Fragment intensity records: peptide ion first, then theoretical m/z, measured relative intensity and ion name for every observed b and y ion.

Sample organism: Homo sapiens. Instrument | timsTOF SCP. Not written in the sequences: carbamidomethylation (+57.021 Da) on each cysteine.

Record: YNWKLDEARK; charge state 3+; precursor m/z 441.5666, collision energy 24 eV
278.114;441 [b_2]
374.251;441 [y_3]
430.253;564 [y_7(2+)]
503.294;752 [y_4]
523.293;776 [y_8(2+)]
580.315;999 [y_9(2+)]
588.793;76 [b_9(2+)]
618.321;799 [y_5]
731.405;905 [y_6]
859.500;417 [y_7]

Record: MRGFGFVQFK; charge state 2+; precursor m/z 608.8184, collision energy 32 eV
294.181;619 [y_2]
696.329;654 [b_6]
725.398;999 [y_6]
795.397;619 [b_7]
923.456;654 [b_8]
1070.524;380 [b_9]

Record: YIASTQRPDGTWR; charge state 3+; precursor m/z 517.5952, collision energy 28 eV
277.155;421 [b_2]
361.198;607 [y_2]
519.267;311 [y_4]
602.297;430 [y_10(2+)]
634.294;607 [y_5]
637.815;999 [y_11(2+)]
694.357;770 [y_12(2+)]

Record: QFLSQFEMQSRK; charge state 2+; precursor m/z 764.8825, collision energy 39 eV
276.134;555 [b_2]
303.214;823 [y_2]
389.218;627 [b_3]
390.246;685 [y_3]
476.250;614 [b_4]
518.305;653 [y_4]
604.309;594 [b_5]
649.345;999 [y_5]
751.377;229 [b_6]
778.388;268 [y_6]
925.456;294 [y_7]
1053.515;438 [y_8]
1140.547;385 [y_9]
1253.631;346 [y_10]